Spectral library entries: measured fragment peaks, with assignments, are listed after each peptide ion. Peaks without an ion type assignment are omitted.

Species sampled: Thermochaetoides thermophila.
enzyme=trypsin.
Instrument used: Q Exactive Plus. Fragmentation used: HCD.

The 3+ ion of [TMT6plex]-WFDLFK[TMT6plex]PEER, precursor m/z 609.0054
112.087	5	R-NH3 immonium
120.081	17	F immonium
158.092	4	y1-NH3
175.119	53	y1
227.102	7	internal PE
230.170	66	cleaved tag
287.135	5	y2-NH3
304.161	74	y2
356.144	5	internal PEE
388.254	9	a1
416.248	19	b1
444.259	4	y5++
505.333	5	internal FK[TMT6plex]
513.229	17	y4-NH3
530.256	31	y4
563.316	9	b2
574.336	100	y7++
603.002	6	p-H2O+++
618.416	7	internal LFK[TMT6plex]
631.850	6	y8++
632.353	7	y8++ 13C
648.380	74	b6++
678.343	91	b3
705.382	31	y9++
761.428	64	b8++
791.428	18	b4
825.944	39	b9++
870.487	6	y5-NH3
887.514	8	y5
938.496	11	b5
1034.582	5	y6
Confidence: 99%